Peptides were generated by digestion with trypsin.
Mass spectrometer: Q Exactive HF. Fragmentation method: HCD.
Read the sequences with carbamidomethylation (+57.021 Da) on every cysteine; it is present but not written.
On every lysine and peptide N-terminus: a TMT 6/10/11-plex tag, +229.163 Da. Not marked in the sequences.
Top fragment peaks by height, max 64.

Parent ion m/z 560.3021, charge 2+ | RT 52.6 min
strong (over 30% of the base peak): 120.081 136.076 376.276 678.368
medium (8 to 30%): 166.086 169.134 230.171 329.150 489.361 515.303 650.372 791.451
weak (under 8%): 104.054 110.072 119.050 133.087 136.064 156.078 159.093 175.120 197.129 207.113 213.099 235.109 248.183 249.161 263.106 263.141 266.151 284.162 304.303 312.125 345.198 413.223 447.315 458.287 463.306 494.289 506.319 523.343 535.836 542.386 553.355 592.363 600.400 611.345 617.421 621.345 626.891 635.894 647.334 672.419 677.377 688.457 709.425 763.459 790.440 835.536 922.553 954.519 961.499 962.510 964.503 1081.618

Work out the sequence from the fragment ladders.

Given a precursor m/z of 560.3021 and a charge of 2+, the neutral mass equals 1118.590 Da.

Starting from a proton (1.007), the b series reads from the N-terminus:
b1 345.198: +344.191 = D with the terminal +229.16
b3 515.303: +170.105 = possibly A + V, or G + L/I
b4 678.368: +163.065 = Y
b5 791.451: +113.083 = L/I
b6 954.519: +163.068 = Y
Step from the last b ion to MH+ less water: 147.07 = F

From these steps alone: D<gap 170.105>YLYF. Each L may be isoleucine.

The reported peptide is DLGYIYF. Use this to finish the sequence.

- LG: calculated 170.106, observed 170.105
Whole peptide: calculated 1118.585 Da, measured 1118.590.

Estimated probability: 98%
Fragment annotation:
imm F 120.081
imm Y 136.076
y1 166.086
whole tag 230.171
y2 329.150
b1 345.198
b3 515.303
a4 650.372
b4 678.368
a5 763.459
b5 791.451
b6 954.519